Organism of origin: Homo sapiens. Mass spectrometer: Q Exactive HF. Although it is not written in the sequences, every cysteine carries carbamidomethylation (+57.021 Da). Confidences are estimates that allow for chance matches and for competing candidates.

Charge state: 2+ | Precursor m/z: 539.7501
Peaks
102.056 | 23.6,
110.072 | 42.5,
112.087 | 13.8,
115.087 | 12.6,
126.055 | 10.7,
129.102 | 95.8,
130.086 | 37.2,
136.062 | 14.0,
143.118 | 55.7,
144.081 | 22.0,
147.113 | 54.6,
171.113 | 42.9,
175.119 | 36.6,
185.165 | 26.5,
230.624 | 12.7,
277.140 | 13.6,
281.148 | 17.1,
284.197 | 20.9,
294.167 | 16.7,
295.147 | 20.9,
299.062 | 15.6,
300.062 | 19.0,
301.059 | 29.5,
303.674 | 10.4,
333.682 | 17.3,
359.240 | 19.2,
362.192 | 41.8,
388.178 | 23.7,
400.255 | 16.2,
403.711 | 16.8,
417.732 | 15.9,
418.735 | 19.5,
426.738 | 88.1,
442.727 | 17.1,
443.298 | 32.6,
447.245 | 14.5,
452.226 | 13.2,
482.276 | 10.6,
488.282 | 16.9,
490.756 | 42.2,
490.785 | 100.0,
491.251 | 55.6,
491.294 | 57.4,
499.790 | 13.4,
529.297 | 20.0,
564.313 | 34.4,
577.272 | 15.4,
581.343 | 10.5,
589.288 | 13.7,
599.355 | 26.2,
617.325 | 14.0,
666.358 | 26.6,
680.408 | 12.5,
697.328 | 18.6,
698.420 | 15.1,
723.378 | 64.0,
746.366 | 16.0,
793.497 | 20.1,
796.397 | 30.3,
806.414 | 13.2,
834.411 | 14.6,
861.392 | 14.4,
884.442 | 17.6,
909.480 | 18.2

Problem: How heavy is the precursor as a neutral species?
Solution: Mass (neutral) 1077.486 Da, computed as (m/z − 1.00728) × 2.

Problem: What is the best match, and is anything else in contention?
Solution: SGIGHEAS[Phospho]LK
Conf.: almost certain

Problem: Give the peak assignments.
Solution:
147.113 y_1
452.226 b_5
129.102 y_1-H2O
130.086 y_1-NH3
400.255 y_4-H3PO4
529.297 y_5-H3PO4
666.358 y_6-H3PO4
333.682 y_6-H3PO4++
723.378 y_7-H3PO4
362.192 y_7-H3PO4++
418.735 y_8-H3PO4++
447.245 y_9-H3PO4++
834.411 b_9-H3PO4
490.756 precursor-H3PO4++
102.056 immonium E
110.072 immonium H

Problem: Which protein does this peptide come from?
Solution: G patch domain-containing protein 11 (GPATCH11, Q8N954), residues 134 to 143.

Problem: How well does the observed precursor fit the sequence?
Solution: Referenced to the computed m/z of 539.7501, the error is +0.1 ppm.

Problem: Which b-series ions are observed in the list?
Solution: b5.